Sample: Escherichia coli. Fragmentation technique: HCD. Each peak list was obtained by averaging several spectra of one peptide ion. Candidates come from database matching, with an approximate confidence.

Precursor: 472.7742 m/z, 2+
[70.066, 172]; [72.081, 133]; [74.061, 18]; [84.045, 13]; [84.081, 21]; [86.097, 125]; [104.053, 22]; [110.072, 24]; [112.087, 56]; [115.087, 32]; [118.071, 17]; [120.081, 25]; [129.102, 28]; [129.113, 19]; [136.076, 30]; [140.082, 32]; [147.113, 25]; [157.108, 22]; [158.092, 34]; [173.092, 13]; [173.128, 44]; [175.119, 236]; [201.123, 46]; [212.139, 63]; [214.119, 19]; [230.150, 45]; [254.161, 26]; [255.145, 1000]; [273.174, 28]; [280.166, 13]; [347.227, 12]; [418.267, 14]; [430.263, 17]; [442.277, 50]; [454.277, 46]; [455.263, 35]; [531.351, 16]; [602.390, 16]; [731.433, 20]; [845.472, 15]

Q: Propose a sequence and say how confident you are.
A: VNEALASLK
Confidence: 99%

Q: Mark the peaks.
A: 72.081 imm. V | 86.097 imm. L/I | 201.123 y(4)-NH3²⁺ | 129.102 y(1)-H2O | 147.113 y(1) | 84.081 imm. K-NH3 | 731.433 y(7) | 214.119 b(2) | 602.390 y(6) | 531.351 y(5) | 845.472 y(8) | 418.267 y(4) | 84.045 imm. E-H2O | 347.227 y(3)

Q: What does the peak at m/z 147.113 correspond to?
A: The peak at m/z 147.113 is the ion y(1), which here means the last residue (K), charge 1+.

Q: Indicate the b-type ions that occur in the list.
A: b2.